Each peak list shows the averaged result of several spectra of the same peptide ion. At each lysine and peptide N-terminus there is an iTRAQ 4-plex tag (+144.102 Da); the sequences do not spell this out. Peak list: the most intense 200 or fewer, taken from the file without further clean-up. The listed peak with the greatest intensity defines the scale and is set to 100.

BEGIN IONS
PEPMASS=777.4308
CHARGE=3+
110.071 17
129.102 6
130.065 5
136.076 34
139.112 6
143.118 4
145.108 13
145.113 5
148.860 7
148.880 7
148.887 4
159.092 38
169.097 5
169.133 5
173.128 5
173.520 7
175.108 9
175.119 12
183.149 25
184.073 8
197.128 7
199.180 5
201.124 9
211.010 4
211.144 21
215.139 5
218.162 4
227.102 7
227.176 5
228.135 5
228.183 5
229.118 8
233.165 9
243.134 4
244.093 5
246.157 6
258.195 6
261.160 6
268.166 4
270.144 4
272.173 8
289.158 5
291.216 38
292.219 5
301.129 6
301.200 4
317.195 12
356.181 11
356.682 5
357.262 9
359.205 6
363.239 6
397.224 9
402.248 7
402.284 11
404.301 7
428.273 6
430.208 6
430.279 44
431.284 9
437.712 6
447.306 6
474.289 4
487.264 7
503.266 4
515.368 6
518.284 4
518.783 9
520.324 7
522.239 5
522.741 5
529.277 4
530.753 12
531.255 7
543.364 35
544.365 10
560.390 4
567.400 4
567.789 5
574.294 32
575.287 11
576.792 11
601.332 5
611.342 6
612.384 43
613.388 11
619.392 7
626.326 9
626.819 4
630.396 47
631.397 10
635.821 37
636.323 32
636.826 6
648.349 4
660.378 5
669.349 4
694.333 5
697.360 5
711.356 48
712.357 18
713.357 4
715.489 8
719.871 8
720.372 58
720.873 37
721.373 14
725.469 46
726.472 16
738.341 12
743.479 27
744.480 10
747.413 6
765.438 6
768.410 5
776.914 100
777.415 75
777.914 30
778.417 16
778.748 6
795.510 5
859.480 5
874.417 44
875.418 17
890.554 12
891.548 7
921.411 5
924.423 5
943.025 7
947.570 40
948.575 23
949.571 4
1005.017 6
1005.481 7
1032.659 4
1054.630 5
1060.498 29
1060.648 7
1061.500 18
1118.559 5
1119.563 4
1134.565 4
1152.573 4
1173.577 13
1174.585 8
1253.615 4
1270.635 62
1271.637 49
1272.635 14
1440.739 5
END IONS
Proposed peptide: TALLSLFGIPLWYHSQSPR (prob. 99%)
Modified residues: only the fixed ones
Residues whose order the peaks leave open: none
Fragment annotation: 110.071 H immonium, 136.076 Y immonium, 145.108 tag ion, 159.092 W immonium, 173.128 int LS-28, 175.119 y_1, 183.149 int IP-28, 199.180 int LL-28, 201.124 int LS, 211.144 int IP, 218.162 a_1, 227.176 int LL, 233.165 int LF-28, 246.157 b_1, 261.160 int LF, 268.166 int GIP, 272.173 y_2, 301.129 int YH, 317.195 b_2, 356.181 y_6(2+), 356.682 y_6(2+) 13C, 359.205 y_3, 397.224 int PLW, 402.284 a_3, 430.279 b_3, 431.284 b_3 13C, 437.712 y_7(2+), 487.264 y_4, 515.368 a_4, 522.239 y_8-17(2+), 522.741 y_8-17(2+) 13C, 530.753 y_8(2+), 531.255 y_8(2+) 13C, 543.364 b_4, 544.365 b_4 13C, 574.294 y_5, 612.384 b_5-18, 613.388 b_5-18 13C, 626.819 y_10-18(2+), 630.396 b_5, 631.397 b_5 13C, 635.821 y_10(2+), 636.323 y_10(2+) 13C, 636.826 y_10(2+) 13C2, 694.333 y_6-17, 711.356 y_6, 712.357 y_6 13C, 713.357 y_6 13C2, 715.489 a_6, 725.469 b_6-18, 726.472 b_6-18 13C, 743.479 b_6, 744.480 b_6 13C, 874.417 y_7, 875.418 y_7 13C, 890.554 b_7, 891.548 b_7 13C, 947.570 b_8, 948.575 b_8 13C, 949.571 b_8 13C2, 1032.659 a_9, 1060.498 y_8, 1060.648 b_9, 1061.500 y_8 13C, 1173.577 y_9, 1174.585 y_9 13C, 1253.615 y_10-17, 1270.635 y_10, 1271.637 y_10 13C, 1272.635 y_10 13C2, 1440.739 y_12

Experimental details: Taxonomy: Plasmodium falciparum. Fragmentation technique: HCD.